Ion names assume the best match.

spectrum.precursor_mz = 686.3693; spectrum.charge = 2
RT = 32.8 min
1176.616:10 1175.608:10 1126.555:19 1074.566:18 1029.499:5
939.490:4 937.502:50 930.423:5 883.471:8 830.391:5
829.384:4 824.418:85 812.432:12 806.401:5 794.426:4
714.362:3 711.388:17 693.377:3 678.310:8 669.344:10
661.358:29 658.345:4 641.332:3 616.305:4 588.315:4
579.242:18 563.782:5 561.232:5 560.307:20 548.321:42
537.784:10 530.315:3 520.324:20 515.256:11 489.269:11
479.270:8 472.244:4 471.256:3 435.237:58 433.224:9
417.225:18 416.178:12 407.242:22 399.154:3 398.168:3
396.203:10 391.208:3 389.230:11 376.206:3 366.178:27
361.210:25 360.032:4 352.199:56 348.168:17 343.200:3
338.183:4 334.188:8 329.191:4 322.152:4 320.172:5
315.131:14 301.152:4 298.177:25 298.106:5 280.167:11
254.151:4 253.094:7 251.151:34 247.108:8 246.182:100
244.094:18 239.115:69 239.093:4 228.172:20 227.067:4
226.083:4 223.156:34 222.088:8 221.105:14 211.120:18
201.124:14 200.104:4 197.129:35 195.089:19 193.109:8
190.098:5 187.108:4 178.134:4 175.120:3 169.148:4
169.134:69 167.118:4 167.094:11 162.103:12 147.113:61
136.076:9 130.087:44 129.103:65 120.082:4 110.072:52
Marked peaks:
* 147.113 = y1
* 246.182 = y2
* 361.210 = y3
* 489.269 = y4
* 560.307 = y5
* 661.358 = y6
* 824.418 = y7
* 937.502 = y8
* 1074.566 = y9
* 537.784 = y9++
* 1175.608 = y10
* 588.315 = y10++
* 197.129 = b2
* 298.177 = b3
* 435.237 = b4
* 548.321 = b5
* 711.388 = b6
* 812.432 = b7
* 883.471 = b8
* 1126.555 = b10
* 563.782 = b10++
* 129.103 = y1-H2O
* 130.087 = y1-NH3
* 228.172 = y2-H2O
* 343.200 = y3-H2O
* 471.256 = y4-H2O
* 472.244 = y4-NH3
* 806.401 = y7-H2O
* 280.167 = b3-H2O
* 417.225 = b4-H2O
* 530.315 = b5-H2O
* 693.377 = b6-H2O
* 794.426 = b7-H2O
* 169.134 = a2
* 407.242 = a4
* 520.324 = a5
* 200.104 = int(AQ)
* 201.124 = int(VT)
* 211.120 = int(TH-CO)
* 221.105 = int(TH-H2O)
* 223.156 = int(HI-CO)
* 239.115 = int(TH)
* 244.094 = int(QD)
* 251.151 = int(HI)
* 301.152 = int(TAQ)
* 315.131 = int(AQD)
* 320.172 = int(VTH-H2O)
* 334.188 = int(THI-H2O)
* 338.183 = int(VTH)
* 352.199 = int(THI)
* 416.178 = int(TAQD)
* 110.072 = immonium H
* 136.076 = immonium Y
* 1176.616 = y10 isotope
ID: PVTHIYTAQDVK
Chance of being right: 99%
Mods: none; Molecular formula: C62H98N16O19; Calculated mass: 1370.7194 Da; Precursor error: +3.4 ppm; Intensity explained: 81%; Organism: Homo sapiens; Neutral mass: 1370.724 Da; Order not shown by the fragments: P1-V2

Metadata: Origin (species): Homo sapiens. Fragmentation: HCD.